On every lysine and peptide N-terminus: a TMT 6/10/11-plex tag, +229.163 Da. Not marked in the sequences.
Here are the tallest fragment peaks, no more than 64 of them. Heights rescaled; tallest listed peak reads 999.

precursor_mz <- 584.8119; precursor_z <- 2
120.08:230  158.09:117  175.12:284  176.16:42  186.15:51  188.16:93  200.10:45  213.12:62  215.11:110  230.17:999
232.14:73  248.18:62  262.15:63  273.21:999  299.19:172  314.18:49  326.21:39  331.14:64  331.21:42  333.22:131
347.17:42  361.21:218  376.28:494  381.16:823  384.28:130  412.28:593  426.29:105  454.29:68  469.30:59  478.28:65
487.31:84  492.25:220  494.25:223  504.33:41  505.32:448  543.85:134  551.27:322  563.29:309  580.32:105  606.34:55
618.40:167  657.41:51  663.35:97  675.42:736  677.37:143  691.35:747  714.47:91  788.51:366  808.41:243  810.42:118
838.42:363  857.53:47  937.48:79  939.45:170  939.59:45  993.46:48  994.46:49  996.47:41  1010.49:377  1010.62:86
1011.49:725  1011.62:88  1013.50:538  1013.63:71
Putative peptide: MMAQFVGR
Reliability: near certain, 99%
Mods: only the fixed ones; Theoretical neutral mass: 1167.6096 Da; Error: -0.3 ppm; Backbone bonds with an ion: 7 of 7; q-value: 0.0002; Protein: LD43650p (Mtch, Q9V3Y4); Order not fixed by the main ion series: none
Ion assignments: 120.08 imm F; 158.09 y1-NH3; 175.12 y1; 215.11 y2-NH3; 230.17 whole tag; 232.14 y2; 314.18 y3-NH3; 331.14 internal MAQ; 331.21 y3; 333.22 a1; 347.17 internal AQF; 361.21 b1; 478.28 y4; 492.25 b2; 563.29 b3; 606.34 y5; 663.35 a4; 677.37 y6; 691.35 b4; 808.41 y7; 810.42 a5; 838.42 b5; 937.48 b6

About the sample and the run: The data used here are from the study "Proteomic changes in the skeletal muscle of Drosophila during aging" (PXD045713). Sample: Drosophila melanogaster. Sample conditions: run type: fraction series; strain: w1118; material: thorax (skeletal muscle), male; mixed conditions: age 1 week and 8 weeks; fraction: 11. For digestion, trypsin was used. Acquired on Orbitrap Fusion with HCD.